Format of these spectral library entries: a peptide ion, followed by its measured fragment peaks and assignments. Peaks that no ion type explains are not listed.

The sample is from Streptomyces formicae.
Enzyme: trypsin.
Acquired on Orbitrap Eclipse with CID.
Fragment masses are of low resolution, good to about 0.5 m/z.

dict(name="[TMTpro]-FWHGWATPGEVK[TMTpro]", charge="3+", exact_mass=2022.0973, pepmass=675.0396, mz_values=[416.74, 451.36, 509.72, 545.36, 550.39, 586.79, 595.82, 638.32, 639.17, 644.79, 737.49, 775.37, 786.89, 833.53, 834.46, 934.47, 1190.60], intensity_values=[8, 18, 11, 32, 8, 46, 34, 100, 8, 66, 10, 6, 10, 56, 12, 10, 8], ann=["b4^2", "y1", "b5^2", "b6^2", "y2", "b7-18^2", "b7^2", "b2", "b2 13C", "b8^2", "b10^2", "b3", "b11^2 or y11^2", "y5", "y5 13C", "y6", "b7"])
Estimated probability: 0.99

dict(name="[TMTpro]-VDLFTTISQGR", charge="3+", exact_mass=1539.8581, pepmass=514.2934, mz_values=[232.09, 331.15, 360.17, 361.21, 381.66, 440.75, 446.19, 447.21, 448.19, 482.23, 508.34, 519.32, 538.81, 547.79, 560.28, 561.29, 582.26, 591.31, 632.38, 655.30, 661.32, 662.28, 762.36, 763.37, 779.47, 780.37, 880.49, 963.51, 964.38], intensity_values=[13, 4, 21, 2, 17, 18, 3, 100, 13, 60, 52, 6, 91, 37, 27, 4, 5, 29, 12, 4, 14, 4, 10, 2, 12, 3, 5, 7, 2], ann=["y2", "y6^2", "y3", "y3 13C", "y7^2", "b5^2", "y8-18^2", "y4", "y4 13C", "b6-18^2", "p-18^3", "b2", "b7-18^2", "b7^2", "y5", "y5 13C", "b8-18^2", "b8^2", "b3", "b9^2", "y6", "y6 13C", "y7", "y7 13C", "b4", "b4 13C", "b5", "b6-18", "b6-18 13C"])
Estimated probability: 0.99